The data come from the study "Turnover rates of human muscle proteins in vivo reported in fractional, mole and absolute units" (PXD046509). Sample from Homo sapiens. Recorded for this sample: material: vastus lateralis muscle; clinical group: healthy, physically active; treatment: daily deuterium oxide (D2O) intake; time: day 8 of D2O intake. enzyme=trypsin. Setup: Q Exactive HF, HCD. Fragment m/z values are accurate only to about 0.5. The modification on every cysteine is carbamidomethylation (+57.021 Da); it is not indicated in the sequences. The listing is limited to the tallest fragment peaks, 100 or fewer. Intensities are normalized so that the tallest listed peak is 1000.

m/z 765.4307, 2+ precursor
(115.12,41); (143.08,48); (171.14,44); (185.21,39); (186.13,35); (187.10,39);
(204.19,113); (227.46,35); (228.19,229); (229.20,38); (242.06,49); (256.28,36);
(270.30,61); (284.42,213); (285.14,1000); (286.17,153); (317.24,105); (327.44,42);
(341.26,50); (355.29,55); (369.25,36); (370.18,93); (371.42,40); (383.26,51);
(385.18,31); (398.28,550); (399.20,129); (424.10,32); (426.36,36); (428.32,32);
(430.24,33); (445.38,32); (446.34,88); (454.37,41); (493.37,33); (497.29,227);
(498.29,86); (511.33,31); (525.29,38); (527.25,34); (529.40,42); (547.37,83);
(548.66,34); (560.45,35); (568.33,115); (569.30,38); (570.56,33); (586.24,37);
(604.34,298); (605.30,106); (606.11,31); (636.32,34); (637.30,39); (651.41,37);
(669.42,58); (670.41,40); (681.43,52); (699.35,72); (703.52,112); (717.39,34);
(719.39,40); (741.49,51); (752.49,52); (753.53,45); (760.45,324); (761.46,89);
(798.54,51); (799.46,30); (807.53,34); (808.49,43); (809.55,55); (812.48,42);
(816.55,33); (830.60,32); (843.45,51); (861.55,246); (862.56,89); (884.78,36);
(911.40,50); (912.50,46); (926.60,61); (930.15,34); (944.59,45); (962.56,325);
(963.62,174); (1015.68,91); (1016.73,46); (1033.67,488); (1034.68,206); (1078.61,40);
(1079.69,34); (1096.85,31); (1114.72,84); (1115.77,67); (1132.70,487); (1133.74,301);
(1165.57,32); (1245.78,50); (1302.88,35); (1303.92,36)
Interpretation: (+43.01)-ALGIVATTGVGTEIGK
Chance of being right: 90%
Lower-ranked matches: -
Modified residues: carbamylation on the N-terminus
Theoretical neutral mass: 1528.8461 Da
Precursor mass error: +0.5 ppm
Backbone bonds with an ion: 14 of 15
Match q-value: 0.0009
From protein: Sarcoplasmic/endoplasmic reticulum calcium ATPase 1 (ATP2A1, O14983)
Position in protein: 219-234
Organism: Homo sapiens
Stretches of unproven order: G15-K16
Peak identities:
* 204.19 = y2
* 317.24 = y3
* 446.34 = y4
* 547.37 = y5
* 604.34 = y6
* 703.52 = y7
* 760.45 = y8
* 861.55 = y9
* 962.56 = y10
* 1033.67 = y11
* 1132.70 = y12
* 1245.78 = y13
* 115.12 = b1
* 228.19 = b2
* 285.14 = b3
* 398.28 = b4
* 497.29 = b5
* 568.33 = b6
* 669.42 = b7
* 926.60 = b10
* 187.10 = y2-NH3
* 428.32 = y4-H2O
* 529.40 = y5-H2O
* 843.45 = y9-H2O
* 944.59 = y10-H2O
* 1015.68 = y11-H2O
* 1114.72 = y12-H2O
* 651.41 = b7-H2O
* 752.49 = b8-H2O
* 809.55 = b9-H2O
* 370.18 = a4
* 399.20 = b4+i
* 498.29 = b5+i
* 569.30 = b6+i
* 605.30 = y6+i
* 761.46 = y8+i
* 862.56 = y9+i
* 963.62 = y10+i
* 1016.73 = y11-H2O+i
* 1034.68 = y11+i
* 1115.77 = y12-H2O+i
* 1133.74 = y12+i